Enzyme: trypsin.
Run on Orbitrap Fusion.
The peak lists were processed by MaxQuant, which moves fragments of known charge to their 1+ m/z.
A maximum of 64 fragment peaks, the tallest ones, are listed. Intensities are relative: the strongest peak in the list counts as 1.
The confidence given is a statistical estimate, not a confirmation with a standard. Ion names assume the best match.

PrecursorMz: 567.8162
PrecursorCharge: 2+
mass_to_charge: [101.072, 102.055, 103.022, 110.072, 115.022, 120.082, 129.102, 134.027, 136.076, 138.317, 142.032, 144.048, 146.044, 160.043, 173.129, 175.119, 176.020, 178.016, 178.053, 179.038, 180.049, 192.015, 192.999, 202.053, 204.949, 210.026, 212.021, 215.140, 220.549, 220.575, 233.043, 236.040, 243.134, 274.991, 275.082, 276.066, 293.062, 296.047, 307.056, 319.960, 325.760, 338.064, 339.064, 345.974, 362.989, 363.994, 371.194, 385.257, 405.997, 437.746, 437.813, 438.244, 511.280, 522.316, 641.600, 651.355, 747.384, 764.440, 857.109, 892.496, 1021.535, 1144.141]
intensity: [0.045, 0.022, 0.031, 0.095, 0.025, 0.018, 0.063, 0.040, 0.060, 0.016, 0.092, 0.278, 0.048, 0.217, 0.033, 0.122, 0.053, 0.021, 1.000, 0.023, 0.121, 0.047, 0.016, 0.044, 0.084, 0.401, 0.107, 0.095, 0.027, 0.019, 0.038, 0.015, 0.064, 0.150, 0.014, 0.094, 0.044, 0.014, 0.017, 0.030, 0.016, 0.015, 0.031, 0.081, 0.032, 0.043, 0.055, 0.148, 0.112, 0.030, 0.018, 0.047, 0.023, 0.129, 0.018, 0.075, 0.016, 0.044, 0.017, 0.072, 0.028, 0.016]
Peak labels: 101.072 = Imm-Q, 102.055 = Imm-E, 110.072 = Imm-H, 175.119 = y1, 215.140 = a2, 243.134 = b2, 371.194 = b3, 385.257 = y3, 437.746 = y7-H2O^2, 438.244 = y7-NH3^2, 511.280 = y8^2, 522.316 = y4, 651.355 = y5, 764.440 = y6, 892.496 = y7, 1021.535 = y8
Assignment: IEQLEHPLR 99%
PTMs: none
Theoretical neutral mass: 1133.6193 Da
Error: -1.3 ppm
Bonds covered: 7 of 8
Order not shown by the fragments: P7-L8